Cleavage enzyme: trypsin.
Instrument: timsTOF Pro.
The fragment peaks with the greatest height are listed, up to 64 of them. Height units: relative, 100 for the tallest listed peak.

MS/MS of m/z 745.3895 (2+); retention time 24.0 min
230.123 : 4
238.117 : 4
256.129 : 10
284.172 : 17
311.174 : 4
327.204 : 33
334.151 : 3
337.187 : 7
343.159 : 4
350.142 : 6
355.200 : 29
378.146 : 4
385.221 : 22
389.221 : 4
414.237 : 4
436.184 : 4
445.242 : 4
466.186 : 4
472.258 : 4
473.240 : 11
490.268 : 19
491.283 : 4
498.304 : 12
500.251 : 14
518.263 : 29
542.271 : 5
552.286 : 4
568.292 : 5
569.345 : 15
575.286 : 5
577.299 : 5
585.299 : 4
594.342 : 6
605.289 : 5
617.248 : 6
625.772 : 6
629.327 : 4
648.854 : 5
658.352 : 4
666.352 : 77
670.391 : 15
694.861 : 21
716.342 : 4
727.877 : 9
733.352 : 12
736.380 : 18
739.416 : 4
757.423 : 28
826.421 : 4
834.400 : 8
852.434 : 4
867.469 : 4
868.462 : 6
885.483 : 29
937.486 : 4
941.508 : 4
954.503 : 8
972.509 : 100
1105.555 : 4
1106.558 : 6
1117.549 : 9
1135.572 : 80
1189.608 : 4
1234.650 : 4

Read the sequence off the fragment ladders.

Precursor at m/z 745.3895 and 2+, hence neutral mass 1488.764 Da.

Reading from the C-terminal end, the y series starts at water plus a proton (19.018):
y2 284.172: +265.154 = a gap that fits H + K (order open)
y3 385.221: +101.049 = T
y4 498.304: +113.083 = L/I
y5 569.345: +71.041 = A
y6 670.391: +101.046 = T
y7 757.423: +87.032 = S
y8 885.483: +128.060 = Q
y9 972.509: +87.026 = S
y10 1135.572: +163.063 = Y
y11 1234.650: +99.078 = V
From the final y ion to the full peptide (MH+): 255.12 = an unresolved gap

The b series is read from the N-terminus and starts from a proton (1.007):
b? 256.129: +255.122 = an unresolved gap
b? 355.200: +99.071 = V
b? 518.263: +163.063 = Y
b? 605.289: +87.026 = S
b? 733.352: +128.063 = Q
b? 1105.555: +372.203 = an unresolved gap
What is left from the last b ion to MH+ less water: 366.21 = an unresolved gap

Result: {255.122}VYSQSTALT{265.154}, incomplete where a mass is shown. Any L could be I.

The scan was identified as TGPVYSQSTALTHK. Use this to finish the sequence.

255.122 Da is TGP, whose residues add up to 255.122.
265.154 Da is HK, whose residues add up to 265.154.
The whole peptide comes to 1488.757 Da, against 1488.764 measured.

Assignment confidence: very strong, 99%
Peak identities:
972.509,y9
1135.572,y10
666.352,y12++
327.204,a4
355.200,b4
518.263,b5
885.483,y8
757.423,y7
385.221,y3
694.861,y13++
490.268,a5
736.380,precursor-H2O++
284.172,y2
569.345,y5
670.391,y6
500.251,b5-H2O
498.304,y4
733.352,b7
256.129,b3
954.503,y9-H2O
337.187,b4-H2O
868.462,y8-NH3
605.289,b6
577.299,a6
575.286,internal PVYSQ
568.292,y10++
1234.650,y11
238.117,b3-H2O
867.469,y8-H2O
739.416,y7-H2O
1105.555,b11